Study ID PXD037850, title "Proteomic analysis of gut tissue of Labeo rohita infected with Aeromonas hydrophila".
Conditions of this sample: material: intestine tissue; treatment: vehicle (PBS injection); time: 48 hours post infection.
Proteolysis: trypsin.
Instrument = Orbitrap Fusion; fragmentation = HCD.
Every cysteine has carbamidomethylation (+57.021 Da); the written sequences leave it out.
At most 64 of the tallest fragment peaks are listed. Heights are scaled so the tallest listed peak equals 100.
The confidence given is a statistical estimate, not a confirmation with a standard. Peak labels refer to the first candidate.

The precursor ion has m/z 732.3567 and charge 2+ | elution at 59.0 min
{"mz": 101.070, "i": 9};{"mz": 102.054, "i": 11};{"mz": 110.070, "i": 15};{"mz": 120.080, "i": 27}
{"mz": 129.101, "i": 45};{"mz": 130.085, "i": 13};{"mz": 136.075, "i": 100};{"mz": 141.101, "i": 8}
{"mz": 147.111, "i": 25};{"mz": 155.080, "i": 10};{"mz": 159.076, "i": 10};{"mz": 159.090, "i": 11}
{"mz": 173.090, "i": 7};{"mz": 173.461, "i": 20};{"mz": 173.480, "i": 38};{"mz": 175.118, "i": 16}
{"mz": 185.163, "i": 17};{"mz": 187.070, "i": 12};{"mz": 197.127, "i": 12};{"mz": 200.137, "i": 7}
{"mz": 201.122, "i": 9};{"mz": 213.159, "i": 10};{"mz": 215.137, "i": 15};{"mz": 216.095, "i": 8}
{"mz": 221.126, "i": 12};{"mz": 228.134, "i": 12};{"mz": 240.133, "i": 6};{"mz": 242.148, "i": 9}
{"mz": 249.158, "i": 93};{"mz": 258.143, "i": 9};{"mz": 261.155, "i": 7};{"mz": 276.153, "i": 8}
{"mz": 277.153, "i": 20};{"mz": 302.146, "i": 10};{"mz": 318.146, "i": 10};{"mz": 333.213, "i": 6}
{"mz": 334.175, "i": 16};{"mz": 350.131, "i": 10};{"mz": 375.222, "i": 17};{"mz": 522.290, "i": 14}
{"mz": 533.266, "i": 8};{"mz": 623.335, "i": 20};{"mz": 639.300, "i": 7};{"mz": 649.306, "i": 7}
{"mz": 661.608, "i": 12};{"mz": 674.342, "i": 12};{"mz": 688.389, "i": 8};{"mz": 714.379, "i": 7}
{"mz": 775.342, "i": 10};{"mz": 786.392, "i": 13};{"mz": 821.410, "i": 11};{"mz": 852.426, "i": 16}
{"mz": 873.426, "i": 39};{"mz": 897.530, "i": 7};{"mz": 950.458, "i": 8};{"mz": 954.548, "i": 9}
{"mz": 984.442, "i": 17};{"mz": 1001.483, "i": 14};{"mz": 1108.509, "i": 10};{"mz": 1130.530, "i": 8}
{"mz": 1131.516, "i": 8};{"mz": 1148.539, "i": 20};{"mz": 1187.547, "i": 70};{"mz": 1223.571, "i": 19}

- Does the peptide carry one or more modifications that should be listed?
  Modifications to report: none.

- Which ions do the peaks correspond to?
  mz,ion
147.111,y1 +K
276.153,y2 +E
375.222,y3 +V
522.290,y4 +F
623.335,y5 +T
786.392,y6 +Y
873.426,y7 +S
1001.483,y8 +Q
1130.530,y9 +E
1187.547,y10 +G
277.153,b2 +LY
334.175,b3 +G
129.101,y1-18
130.085,y1-17
258.143,y2-18
249.158,a2
159.076,int(GE-28)
187.070,int(GE)
216.095,int(QS)
350.131,int(YGE)
101.070,Q immonium
102.054,E immonium
120.080,F immonium
136.075,Y immonium

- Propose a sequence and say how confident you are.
  LYGEQSYTFVEK
Estimated confidence: 99%
Close rivals: none

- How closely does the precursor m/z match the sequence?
  The expected m/z is 732.3563, making the error +0.6 ppm.

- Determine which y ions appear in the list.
  y1, y2, y3, y4, y5, y6, y7, y8, y9 and y10.

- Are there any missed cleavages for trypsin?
  Count: 0.

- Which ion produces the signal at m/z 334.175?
  mz=334.175; ion=b3; description=the first 3 residues (LYG), charge 1+